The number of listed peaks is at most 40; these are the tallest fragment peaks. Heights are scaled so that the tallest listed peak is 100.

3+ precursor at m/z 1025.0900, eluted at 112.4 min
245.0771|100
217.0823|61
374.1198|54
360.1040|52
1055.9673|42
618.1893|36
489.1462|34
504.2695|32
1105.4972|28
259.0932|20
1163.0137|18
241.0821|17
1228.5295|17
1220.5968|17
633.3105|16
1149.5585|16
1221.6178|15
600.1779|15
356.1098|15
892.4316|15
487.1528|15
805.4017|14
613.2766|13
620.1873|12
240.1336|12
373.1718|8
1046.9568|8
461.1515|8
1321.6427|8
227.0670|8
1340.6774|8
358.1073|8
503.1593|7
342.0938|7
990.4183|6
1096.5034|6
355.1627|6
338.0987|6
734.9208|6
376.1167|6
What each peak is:
217.0823 → a2
227.0670 → b2-18
241.0821 → int EE-18
245.0771 → b2
259.0932 → int EE
342.0938 → b3-18
355.1627 → int EKD-18
356.1098 → int EDE-18
358.1073 → int EMD-18
360.1040 → b3
373.1718 → int EKD
374.1198 → int EDE
376.1167 → int EMD
461.1515 → a4
489.1462 → b4
503.1593 → int EDEE
504.2695 → y4
600.1779 → b5-18
618.1893 → b5
633.3105 → y5
805.4017 → y7
892.4316 → y8
1046.9568 → y19-18(2+)
1055.9673 → y19(2+)
1096.5034 → y20-18(2+)
1105.4972 → y20(2+)
1149.5585 → y10
1163.0137 → y21(2+)
1220.5968 → y11
1228.5295 → y22(2+)
1321.6427 → y12
Candidate: DEDEEMDVGTDEEEETAKESTAEKDEL [0.99]
Mods: none
Formula: C121H189N29O62S
Calculated monoisotopic mass: 3072.2249 Da
Mass error: +7.6 ppm
Backbone bonds with an ion: 14 of 26
Protein's organism: Homo sapiens
Measured neutral mass: 3072.248 Da

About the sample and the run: Taxonomy: Homo sapiens. The fragmentation method was HCD.